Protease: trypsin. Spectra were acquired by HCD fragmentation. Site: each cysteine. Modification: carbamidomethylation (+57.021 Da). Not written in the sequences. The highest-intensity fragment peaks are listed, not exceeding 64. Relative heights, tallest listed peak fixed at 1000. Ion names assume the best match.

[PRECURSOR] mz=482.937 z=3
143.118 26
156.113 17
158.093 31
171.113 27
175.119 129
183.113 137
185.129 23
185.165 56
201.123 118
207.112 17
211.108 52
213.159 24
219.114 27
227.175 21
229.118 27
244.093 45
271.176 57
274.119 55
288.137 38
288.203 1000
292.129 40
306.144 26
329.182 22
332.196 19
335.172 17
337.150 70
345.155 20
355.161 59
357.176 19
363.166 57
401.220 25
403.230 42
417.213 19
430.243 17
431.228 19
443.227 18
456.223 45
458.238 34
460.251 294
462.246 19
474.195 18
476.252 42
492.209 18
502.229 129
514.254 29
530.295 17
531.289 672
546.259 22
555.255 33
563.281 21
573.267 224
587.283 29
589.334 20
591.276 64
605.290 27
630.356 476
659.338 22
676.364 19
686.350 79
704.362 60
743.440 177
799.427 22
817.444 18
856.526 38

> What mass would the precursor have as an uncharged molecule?
First m/z − 1.00728, then × 3: 1445.789 Da.

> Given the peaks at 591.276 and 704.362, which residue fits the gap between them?
They sit 113.086 apart, and that matches leucine or isoleucine (L/I) (residue mass 113.084).

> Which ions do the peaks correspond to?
[(143.12, "internal VA-CO"), (158.09, "y1-NH3"), (171.11, "internal VA"), (175.12, "y1"), (185.13, "internal AL"), (185.17, "internal LV-CO"), (201.12, "a2"), (211.11, "b2-H2O"), (213.16, "internal LV"), (219.11, "internal FA"), (227.18, "internal LL"), (229.12, "b2"), (244.09, "internal AGD"), (271.18, "y2-NH3"), (274.12, "internal GSF-H2O"), (288.20, "y2"), (292.13, "internal GSF"), (306.14, "internal SFA"), (332.20, "internal FAL"), (355.16, "b4-H2O"), (357.18, "internal AGDL"), (363.17, "internal GSFA"), (403.23, "y3"), (443.23, "y4-NH3"), (460.25, "y4"), (502.23, "b5-H2O"), (531.29, "y5"), (563.28, "a6"), (573.27, "b6-H2O"), (591.28, "b6"), (630.36, "y6"), (676.36, "a7"), (686.35, "b7-H2O"), (704.36, "b7"), (743.44, "y7"), (799.43, "b8-H2O"), (817.44, "b8"), (856.53, "y8")]

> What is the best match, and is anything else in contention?
EVGSFALLVAGDLR
Match confidence: 99%

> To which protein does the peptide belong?
Uncharacterized protein (B9G79_05660, A0A1Z3N6I4, Bdellovibrio bacteriovorus), residues 195 to 208.

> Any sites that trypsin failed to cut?
No site was missed.

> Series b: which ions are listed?
b2, b6, b7 and b8.

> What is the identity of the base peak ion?
m/z 288.203 is labelled y2, which refers to the last 2 residues (LR), charge 1+.